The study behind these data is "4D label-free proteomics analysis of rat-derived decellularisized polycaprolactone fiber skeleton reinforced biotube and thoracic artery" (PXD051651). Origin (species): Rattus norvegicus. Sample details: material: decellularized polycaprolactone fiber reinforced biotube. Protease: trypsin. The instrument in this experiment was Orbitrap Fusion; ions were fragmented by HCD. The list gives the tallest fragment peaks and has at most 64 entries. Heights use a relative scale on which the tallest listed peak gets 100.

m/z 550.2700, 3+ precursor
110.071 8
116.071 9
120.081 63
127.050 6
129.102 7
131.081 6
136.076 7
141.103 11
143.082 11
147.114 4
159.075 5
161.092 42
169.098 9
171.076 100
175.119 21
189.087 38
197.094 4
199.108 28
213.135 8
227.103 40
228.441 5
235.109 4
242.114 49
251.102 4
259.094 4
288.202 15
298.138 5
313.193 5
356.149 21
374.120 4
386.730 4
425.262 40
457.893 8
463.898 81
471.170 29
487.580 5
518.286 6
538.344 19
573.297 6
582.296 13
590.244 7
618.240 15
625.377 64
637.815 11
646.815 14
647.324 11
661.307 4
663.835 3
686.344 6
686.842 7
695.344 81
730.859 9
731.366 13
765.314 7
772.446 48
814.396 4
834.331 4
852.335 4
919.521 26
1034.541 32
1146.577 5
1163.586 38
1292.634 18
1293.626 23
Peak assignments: {"110.071": "immonium H", "120.081": "immonium F", "131.081": "int(SA-CO)", "141.103": "int(AP-CO)", "159.075": "int(SA)", "161.092": "a2", "169.098": "int(AP)", "171.076": "b2-H2O", "175.119": "y1", "189.087": "b2", "199.108": "int(PE-CO)", "213.135": "y3²⁺", "227.103": "int(PE)", "235.109": "int(FS)", "242.114": "b3-H2O", "259.094": "int(EE)", "288.202": "y2", "298.138": "int(APE)", "313.193": "y5²⁺", "374.120": "int(EED)", "386.730": "y6²⁺", "425.262": "y3", "463.898": "y11³⁺", "471.170": "int(PEED)", "487.580": "y12³⁺", "538.344": "y4", "573.297": "y9-H2O²⁺", "582.296": "y9²⁺", "618.240": "int(PEEDF)", "625.377": "y5", "637.815": "y10-H2O²⁺", "646.815": "y10²⁺", "686.344": "y11-H2O²⁺", "686.842": "y11-H2O²⁺ 13C", "695.344": "y11²⁺", "730.859": "y12²⁺", "731.366": "y12²⁺ 13C", "765.314": "int(PEEDFF)", "772.446": "y6", "919.521": "y7", "1034.541": "y8", "1163.586": "y9", "1292.634": "y10"}
First choice: TSAPEEDFFSIHIR
Est. probability: 99%
Mass error: -0.7 ppm
Matched intensity: 87%
Bond coverage: 12 of 13
Protein's organism: Rattus norvegicus
Specificity: one end was not made by the enzyme
Residues the ladder does not order: T1-S2